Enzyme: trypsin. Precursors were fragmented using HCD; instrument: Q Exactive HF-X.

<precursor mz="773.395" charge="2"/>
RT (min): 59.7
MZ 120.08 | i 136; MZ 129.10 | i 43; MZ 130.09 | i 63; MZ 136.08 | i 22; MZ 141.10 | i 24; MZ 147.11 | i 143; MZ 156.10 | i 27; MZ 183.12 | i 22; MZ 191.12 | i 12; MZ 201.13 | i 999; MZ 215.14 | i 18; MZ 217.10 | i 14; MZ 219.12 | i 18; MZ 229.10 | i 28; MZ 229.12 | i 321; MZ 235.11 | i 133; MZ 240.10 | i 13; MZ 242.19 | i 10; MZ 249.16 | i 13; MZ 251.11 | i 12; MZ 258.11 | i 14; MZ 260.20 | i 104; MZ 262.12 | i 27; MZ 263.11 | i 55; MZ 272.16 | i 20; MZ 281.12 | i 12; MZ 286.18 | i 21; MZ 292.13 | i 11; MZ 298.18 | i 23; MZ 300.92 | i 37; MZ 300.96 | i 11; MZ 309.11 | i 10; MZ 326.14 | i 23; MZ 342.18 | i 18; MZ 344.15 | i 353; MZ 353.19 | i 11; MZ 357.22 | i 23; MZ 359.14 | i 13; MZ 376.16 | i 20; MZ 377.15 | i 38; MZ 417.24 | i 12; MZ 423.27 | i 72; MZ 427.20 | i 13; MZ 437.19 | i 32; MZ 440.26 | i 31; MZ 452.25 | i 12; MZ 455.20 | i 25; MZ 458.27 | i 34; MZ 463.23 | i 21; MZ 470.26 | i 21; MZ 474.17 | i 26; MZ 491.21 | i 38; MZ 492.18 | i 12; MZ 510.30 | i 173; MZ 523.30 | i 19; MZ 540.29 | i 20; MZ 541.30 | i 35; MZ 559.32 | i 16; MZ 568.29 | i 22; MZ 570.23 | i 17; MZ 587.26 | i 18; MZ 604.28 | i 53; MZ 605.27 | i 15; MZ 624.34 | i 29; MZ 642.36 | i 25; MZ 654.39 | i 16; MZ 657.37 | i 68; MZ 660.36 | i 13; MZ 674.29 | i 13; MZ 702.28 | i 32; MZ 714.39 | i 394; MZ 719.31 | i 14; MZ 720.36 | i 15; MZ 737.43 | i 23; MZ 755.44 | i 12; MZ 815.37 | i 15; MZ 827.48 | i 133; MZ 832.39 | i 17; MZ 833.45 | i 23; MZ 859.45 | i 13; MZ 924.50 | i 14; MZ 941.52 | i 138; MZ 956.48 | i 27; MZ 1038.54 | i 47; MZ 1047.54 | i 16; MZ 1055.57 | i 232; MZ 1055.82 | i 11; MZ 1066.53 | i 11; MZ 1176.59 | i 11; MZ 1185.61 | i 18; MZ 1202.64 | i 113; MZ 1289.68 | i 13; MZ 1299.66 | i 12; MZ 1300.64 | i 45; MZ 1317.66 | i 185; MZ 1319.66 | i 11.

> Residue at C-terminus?
K = lysine.

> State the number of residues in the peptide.
13 amino acid residues.

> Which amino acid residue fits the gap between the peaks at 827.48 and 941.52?
Gap of 114.04 observed, consistent with residue mass 114.04 for asparagine (N).

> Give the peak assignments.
[(147.11, "y1"), (260.20, "y2"), (423.27, "y3"), (510.30, "y4"), (657.37, "y5"), (714.39, "y6"), (827.48, "y7"), (941.52, "y8"), (1055.57, "y9"), (1202.64, "y10"), (1317.66, "y11"), (229.12, "b2"), (344.15, "b3"), (719.31, "b6"), (832.39, "b7"), (129.10, "y1-H2O"), (130.09, "y1-NH3"), (242.19, "y2-H2O"), (924.50, "y8-NH3"), (1038.54, "y9-NH3"), (1185.61, "y10-NH3"), (1299.66, "y11-H2O"), (1300.64, "y11-NH3"), (326.14, "b3-H2O"), (587.26, "b5-H2O"), (702.28, "b6-NH3"), (815.37, "b7-NH3"), (201.13, "a2"), (217.10, "int FS-H2O"), (229.10, "int NN"), (235.11, "int FS"), (251.11, "int SY"), (262.12, "int FN"), (263.11, "int DF"), (292.13, "int GFS"), (342.18, "int NNL"), (377.15, "int DFN"), (455.20, "int GFSY"), (120.08, "imm. F"), (136.08, "imm. Y")]

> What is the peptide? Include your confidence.
#1 DIDFNNLGFSYIK, near certain

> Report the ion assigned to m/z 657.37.
At m/z 657.37 the ion is y5, which denotes the last 5 residues (FSYIK), charge 1+.